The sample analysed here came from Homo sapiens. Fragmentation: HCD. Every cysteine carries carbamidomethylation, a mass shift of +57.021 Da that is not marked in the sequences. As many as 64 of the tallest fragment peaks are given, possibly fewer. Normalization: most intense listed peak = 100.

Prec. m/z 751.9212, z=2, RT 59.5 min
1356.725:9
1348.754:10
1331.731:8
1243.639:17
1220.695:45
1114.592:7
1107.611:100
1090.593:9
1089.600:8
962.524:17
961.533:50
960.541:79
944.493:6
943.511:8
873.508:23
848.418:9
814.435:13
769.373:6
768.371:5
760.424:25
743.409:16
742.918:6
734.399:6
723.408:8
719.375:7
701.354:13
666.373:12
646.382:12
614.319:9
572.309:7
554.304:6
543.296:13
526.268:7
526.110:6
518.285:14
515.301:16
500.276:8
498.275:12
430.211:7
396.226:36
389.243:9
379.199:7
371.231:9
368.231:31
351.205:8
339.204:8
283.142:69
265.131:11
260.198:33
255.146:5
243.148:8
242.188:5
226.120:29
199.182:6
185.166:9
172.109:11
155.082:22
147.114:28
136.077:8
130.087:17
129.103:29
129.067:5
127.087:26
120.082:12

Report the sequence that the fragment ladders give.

The precursor's neutral mass is 1501.828 Da, given m/z 751.9212 and charge 2+.

The y series goes from the C-terminus, and its starting value is water plus a proton (19.018):
y1 147.114: +128.096 = K
y2 260.198: +113.084 = L/I
y3 389.243: +129.045 = E
y4 518.285: +129.042 = E
y5 646.382: +128.097 = K
y6 760.424: +114.042 = N
y7 873.508: +113.084 = L/I
y8 960.541: +87.033 = S
y9 1107.611: +147.070 = F
y10 1220.695: +113.084 = L/I
y11 1348.754: +128.059 = Q
Gap from the last y ion to MH+: 154.08 = a gap that could be G + P

b ladder, starting at 1.007 for a proton, read from the N-terminus:
b2 155.082: +154.075 = a gap that could be G + P
b3 283.142: +128.060 = Q
b4 396.226: +113.084 = L/I
b5 543.296: +147.070 = F
b7 743.409: +200.113 = a gap that could be L/I + S, or T + V
b? 1114.592: +371.183 = residues left unassigned
b? 1243.639: +129.047 = E
b? 1356.725: +113.086 = L/I
Mass difference, last b ion to MH+ minus H2O: 128.10 = K

These steps get as far as {154.075}QLFSLNKEELK, leaving the gaps open. Any L could be I.

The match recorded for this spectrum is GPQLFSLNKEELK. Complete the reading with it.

Gap 154.075 -> GP (154.074)
Total: 1501.814 Da calculated, 1501.828 Da from the precursor.

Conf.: very high
Assigned peaks: {"y1+": 147.11, "y2+": 260.20, "y3+": 389.24, "y4+": 518.29, "y5+": 646.38, "y6+": 760.42, "y7+": 873.51, "y8+": 960.54, "y9+": 1107.61, "y9++": 554.30, "y10+": 1220.70, "y11+": 1348.75, "y12++": 723.41, "b2+": 155.08, "b3+": 283.14, "b4+": 396.23, "b5+": 543.30, "b7+": 743.41, "b10+": 1114.59, "b11+": 1243.64, "b12+": 1356.73, "y1-H2O+": 129.10, "y1-NH3+": 130.09, "y2-H2O+": 242.19, "y3-H2O+": 371.23, "y4-H2O+": 500.28, "y8-NH3+": 943.51, "y9-H2O+": 1089.60, "y9-NH3+": 1090.59, "y11-NH3+": 1331.73, "y11-NH3++": 666.37, "b3-H2O+": 265.13, "b4-NH3+": 379.20, "b5-NH3+": 526.27, "a2+": 127.09, "a3+": 255.15, "a4+": 368.23, "a5+": 515.30, "precursor-H2O++": 742.92, "PQ internal": 226.12, "NK internal": 243.15, "PQL internal": 339.20, "Imm-F": 120.08}